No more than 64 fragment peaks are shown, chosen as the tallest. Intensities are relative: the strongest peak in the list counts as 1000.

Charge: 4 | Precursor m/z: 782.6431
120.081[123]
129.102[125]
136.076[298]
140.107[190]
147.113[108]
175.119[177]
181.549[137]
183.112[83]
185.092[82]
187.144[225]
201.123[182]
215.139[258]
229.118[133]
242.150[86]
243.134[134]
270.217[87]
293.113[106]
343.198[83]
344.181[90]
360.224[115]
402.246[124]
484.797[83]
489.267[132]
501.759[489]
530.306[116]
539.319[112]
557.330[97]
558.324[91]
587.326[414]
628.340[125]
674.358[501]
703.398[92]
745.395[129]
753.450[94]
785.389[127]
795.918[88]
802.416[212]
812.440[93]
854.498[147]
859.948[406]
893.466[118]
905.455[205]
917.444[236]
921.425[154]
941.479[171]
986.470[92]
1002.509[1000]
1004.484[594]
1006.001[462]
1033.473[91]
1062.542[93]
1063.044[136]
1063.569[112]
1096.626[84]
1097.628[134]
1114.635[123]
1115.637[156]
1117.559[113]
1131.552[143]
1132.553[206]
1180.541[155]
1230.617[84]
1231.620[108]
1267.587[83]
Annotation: 136.076 imm(Y), 175.119 y1, 402.246 y4, 530.306 y6, 587.326 y7, 674.358 y8, 745.395 b12^2, 785.389 y9-NH3, 795.918 b13^2, 802.416 y9, 859.948 b15^2, 917.444 y10, 921.425 b7, 941.479 b16^2, 986.470 y11-H2O, 1004.484 y11, 1006.001 b17^2, 1062.542 b18^2, 1063.044 b18^2 isotope, 1117.559 y12
Top candidate: C[Pyro-carbamidomethyl]LREEIHKDLLVTGAYEISDQSGGAGGLR (prob. 0.65)
Measured neutral mass: 3126.543 Da

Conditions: Organisms in this study: Escherichia coli and Homo sapiens. Experimental condition: strain: A549; material: cells; treatment: no fixation; dose: 1 mM labeling reagent; time: 30 min labeling; medium: Ham's F-12K with 10% FBS. Protein cleavage by trypsin. Acquisition details: instrument Orbitrap Eclipse, fragmentation HCD.